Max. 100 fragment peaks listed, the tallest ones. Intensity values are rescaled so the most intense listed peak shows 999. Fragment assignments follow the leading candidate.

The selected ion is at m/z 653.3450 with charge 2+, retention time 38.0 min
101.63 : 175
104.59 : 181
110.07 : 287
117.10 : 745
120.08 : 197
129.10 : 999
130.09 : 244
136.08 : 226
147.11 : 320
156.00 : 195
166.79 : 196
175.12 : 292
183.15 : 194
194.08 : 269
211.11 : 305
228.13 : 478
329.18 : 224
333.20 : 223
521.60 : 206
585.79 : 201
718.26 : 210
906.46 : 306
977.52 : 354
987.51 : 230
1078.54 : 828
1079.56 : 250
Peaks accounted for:
y_1-H2O	129.10
y_1-NH3	130.09
y_1	147.11
b_2-NH3	211.11
b_2	228.13
b_3	329.18
y_2	333.20
y_8	906.46
y_9	977.52
y_10	1078.54
Match: VQTASSANTLWK 0.90
PTMs: none
Molecular formula: C57H92N16O19
Intensity explained: 51%
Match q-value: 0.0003
Taxon: Homo sapiens
Precursor neutral mass: 1304.675 Da

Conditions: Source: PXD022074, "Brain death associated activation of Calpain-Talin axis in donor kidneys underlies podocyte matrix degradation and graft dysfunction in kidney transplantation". Sample from Homo sapiens. Protease: trypsin. Tandem mass spectra were obtained on Q Exactive HF.